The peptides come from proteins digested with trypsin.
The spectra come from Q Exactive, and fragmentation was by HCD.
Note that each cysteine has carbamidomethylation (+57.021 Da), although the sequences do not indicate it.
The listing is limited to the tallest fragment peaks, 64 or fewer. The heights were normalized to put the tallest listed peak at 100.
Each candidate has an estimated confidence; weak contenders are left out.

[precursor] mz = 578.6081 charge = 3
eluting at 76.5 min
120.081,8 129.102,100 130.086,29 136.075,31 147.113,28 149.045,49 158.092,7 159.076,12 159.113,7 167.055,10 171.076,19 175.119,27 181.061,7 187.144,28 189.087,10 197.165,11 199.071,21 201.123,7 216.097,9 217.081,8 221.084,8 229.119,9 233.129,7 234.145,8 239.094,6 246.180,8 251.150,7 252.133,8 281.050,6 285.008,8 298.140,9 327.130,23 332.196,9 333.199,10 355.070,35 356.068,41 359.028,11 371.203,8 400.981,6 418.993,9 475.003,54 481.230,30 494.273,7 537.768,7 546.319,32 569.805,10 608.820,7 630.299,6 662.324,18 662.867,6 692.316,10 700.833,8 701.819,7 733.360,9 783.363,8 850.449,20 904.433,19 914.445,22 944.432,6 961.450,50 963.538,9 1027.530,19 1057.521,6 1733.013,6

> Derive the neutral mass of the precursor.
That works out to 1732.802 Da: (m/z − 1.00728) × 3.

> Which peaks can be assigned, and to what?
y1 +K: 147.113
y2 +S: 234.145
y3 +H: 371.203
y5 +YQ: 662.324
y6 +A: 733.360
y8 +GN: 904.433
y9 +G: 961.450
y9(2+): 481.230
y10(2+) +L: 537.768
b2 +ES: 217.081
y1-H2O: 129.102
y1-NH3: 130.086
y9-NH3: 944.432
y13-H2O(2+): 700.833
b2-H2O: 199.071
b3-H2O: 298.140
a2: 189.087
imm. Y: 136.075

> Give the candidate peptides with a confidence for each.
{"ESVENTLGGNAYQHSK": 0.99}

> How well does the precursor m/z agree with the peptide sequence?
Theoretical m/z 578.6078; mass error +0.5 ppm.

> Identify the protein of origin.
Dynein light chain Tctex-type 1 (TRIADDRAFT_36024, B3RYC2, Trichoplax adhaerens), residues 23 to 38.